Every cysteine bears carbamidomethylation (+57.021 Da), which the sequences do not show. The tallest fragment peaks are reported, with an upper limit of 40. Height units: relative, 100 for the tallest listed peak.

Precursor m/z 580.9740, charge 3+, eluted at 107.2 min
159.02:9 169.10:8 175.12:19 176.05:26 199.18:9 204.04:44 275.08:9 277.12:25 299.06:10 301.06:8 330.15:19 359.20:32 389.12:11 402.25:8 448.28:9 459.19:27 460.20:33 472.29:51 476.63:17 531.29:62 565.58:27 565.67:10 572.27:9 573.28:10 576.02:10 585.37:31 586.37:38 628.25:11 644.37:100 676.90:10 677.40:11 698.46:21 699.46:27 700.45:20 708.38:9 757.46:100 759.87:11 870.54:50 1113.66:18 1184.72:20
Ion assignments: internal-PA 169.10, y1 175.12, a1 176.05, b1 204.04, b2 275.08, b3 389.12, y3 402.25, y4 531.29, b6 628.25, y5 644.37, y13++ 676.90, y13++ isotope 677.40, y6 757.46, y7 870.54, y10 1113.66
Peptide call: [Carbamyl]-CANPAAGSVILLENLR (99%)
PTMs: carbamylation on the N-terminus
Calculated monoisotopic mass: 1739.8989 Da
Precursor mass error: +0.8 ppm
Explained intensity: 50%
Cleavages seen: 10 of 15

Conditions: Sample organism: Homo sapiens. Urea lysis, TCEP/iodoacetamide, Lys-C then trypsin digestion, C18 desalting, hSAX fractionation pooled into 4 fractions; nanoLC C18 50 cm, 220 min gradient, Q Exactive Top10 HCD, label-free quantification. Method used for fragmentation: HCD.